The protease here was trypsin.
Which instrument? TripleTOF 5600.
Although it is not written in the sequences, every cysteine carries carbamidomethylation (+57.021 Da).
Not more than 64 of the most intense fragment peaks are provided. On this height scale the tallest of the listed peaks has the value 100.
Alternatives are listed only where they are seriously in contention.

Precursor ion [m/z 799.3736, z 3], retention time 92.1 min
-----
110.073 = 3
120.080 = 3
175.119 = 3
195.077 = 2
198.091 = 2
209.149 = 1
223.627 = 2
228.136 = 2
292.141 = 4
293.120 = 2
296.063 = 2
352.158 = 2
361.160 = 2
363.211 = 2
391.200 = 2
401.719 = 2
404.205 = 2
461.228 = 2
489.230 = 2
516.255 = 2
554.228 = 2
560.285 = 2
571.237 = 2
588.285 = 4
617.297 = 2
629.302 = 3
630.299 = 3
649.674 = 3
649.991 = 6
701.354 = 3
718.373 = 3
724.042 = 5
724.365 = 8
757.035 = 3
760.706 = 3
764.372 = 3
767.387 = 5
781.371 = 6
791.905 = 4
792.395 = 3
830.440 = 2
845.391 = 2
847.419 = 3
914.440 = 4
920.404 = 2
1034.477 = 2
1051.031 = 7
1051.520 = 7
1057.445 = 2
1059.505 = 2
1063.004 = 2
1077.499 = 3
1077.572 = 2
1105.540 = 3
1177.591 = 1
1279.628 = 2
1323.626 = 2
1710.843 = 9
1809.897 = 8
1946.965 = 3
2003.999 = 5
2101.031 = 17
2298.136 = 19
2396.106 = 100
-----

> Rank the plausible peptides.
- GAS[Phospho]PGHVQELFVYEINERDR (prob. 99%)

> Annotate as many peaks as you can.
Imm-H	110.073
Imm-F	120.080
y(1)+	175.119
b(3)-H3PO4+	198.091
y(3)++	223.627
internal PGH	292.141
b(3)+	296.063
b(5)-H3PO4+	352.158
y(6)++	401.719
b(7)-H3PO4+	588.285
y(11)-H2O++	718.373
y(12)++	791.905
b(9)-H3PO4+	845.391
y(13)-NH3++	847.419
y(7)-NH3+	914.440
y(17)++	1051.031
y(8)-NH3+	1077.499
b(11)-H3PO4+	1105.540
y(10)-NH3+	1323.626
y(13)+	1710.843
y(14)+	1809.897
y(15)+	1946.965
y(16)+	2003.999
y(17)+	2101.031
precursor+	2396.106

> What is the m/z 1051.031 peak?
The peak at m/z 1051.031 comes from y(17)++, that is, the last 17 residues (PGHVQELFVYEINERDR), charge 2+.

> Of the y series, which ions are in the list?
y1, y3, y6, y12, y13, y14, y15, y16 and y17.